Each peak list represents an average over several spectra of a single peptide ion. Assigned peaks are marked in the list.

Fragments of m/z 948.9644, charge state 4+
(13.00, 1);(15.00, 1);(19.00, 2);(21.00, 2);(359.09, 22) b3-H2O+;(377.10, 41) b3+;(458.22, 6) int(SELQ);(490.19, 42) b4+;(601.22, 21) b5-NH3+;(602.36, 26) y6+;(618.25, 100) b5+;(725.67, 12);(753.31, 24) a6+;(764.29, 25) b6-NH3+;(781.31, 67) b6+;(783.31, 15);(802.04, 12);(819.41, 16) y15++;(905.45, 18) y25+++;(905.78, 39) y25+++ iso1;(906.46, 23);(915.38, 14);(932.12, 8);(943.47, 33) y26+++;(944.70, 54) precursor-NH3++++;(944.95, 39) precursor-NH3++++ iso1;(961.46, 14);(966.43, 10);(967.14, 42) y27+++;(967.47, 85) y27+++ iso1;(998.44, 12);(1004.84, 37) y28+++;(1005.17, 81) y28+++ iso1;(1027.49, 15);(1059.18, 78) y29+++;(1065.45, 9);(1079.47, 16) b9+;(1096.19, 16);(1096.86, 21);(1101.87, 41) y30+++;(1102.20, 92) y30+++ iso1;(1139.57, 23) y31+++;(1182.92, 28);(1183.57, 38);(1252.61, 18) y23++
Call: C(+57.02)SELQYLANPITNHVQSAEQHNQDVNSLGLVSAR
Reliability: 90%
Modifications: carbamidomethylation on C1
Monoisotopic mass: 3791.8285 Da
Intensity explained: 81%
Backbone bonds with an ion: 10 of 33

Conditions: The specimen is from Zea mays. The method of fragmentation was CID.